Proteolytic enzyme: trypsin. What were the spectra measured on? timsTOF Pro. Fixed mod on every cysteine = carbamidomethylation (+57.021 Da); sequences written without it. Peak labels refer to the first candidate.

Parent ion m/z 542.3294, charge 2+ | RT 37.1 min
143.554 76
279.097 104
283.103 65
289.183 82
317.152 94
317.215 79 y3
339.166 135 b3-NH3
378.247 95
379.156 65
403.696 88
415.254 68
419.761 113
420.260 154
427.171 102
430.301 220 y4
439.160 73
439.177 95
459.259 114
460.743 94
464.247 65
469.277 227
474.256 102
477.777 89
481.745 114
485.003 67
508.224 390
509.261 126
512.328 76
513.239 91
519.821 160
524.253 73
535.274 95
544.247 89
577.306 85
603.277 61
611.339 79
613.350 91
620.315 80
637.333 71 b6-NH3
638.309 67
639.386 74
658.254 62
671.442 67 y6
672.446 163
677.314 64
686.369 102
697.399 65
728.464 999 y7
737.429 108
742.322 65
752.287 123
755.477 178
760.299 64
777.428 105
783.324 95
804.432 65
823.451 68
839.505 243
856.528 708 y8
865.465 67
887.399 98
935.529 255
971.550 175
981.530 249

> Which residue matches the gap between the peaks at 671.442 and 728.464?
The two peaks differ by 57.022; this matches glycine (G), residue mass 57.021.

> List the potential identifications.
LNQGQIIAVK (99%)

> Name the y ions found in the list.
y3, y4, y6, y7 and y8.

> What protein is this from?
Carbamoyltransferase (Fjoh_3910, A5FCZ2), residues 213 to 222.

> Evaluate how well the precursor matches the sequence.
The deviation from the calculated m/z of 542.3297 is -0.5 ppm.